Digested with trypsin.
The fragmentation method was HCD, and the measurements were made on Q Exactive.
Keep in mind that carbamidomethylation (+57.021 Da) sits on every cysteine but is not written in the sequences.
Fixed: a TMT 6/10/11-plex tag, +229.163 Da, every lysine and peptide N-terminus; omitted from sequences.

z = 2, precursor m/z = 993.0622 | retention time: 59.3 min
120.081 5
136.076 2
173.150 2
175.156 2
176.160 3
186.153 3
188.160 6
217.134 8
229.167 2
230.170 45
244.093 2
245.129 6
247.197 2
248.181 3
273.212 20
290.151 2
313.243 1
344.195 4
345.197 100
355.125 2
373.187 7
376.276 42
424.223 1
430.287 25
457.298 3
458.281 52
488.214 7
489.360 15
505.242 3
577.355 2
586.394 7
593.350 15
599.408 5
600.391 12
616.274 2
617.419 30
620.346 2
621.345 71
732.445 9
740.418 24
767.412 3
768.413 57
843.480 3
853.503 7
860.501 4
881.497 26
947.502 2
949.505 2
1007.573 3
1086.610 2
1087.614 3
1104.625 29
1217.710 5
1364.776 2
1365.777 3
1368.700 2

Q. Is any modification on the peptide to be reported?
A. Negative.

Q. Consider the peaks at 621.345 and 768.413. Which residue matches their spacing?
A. The gap comes to 147.068. The residue that fits is phenylalanine (F), residue mass 147.068.

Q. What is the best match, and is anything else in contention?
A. DIYFLPFQDQLK (confident)

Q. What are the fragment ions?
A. 120.081 immonium F, 136.076 immonium Y, 217.134 internal-PF-CO, 230.170 whole tag, 244.093 internal-QD, 245.129 internal-PF, 345.197 b1, 373.187 internal-PFQ, 376.276 y1, 424.223 internal-IYF, 430.287 a2, 458.281 b2, 488.214 internal-PFQD, 489.360 y2, 593.350 a3, 599.408 y3-H2O, 600.391 y3-NH3, 616.274 internal-PFQDQ, 617.419 y3, 621.345 b3, 732.445 y4, 740.418 a4, 768.413 b4, 843.480 y5-NH3, 853.503 a5, 860.501 y5, 881.497 b5, 1007.573 y6, 1086.610 y7-H2O, 1087.614 y7-H2O isotope, 1104.625 y7, 1217.710 y8, 1364.776 y9, 1365.777 y9 isotope, 1368.700 b9

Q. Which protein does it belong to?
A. von Willebrand factor A domain-containing protein 8 (Vwa8, Q8CC88), residues 264 to 275.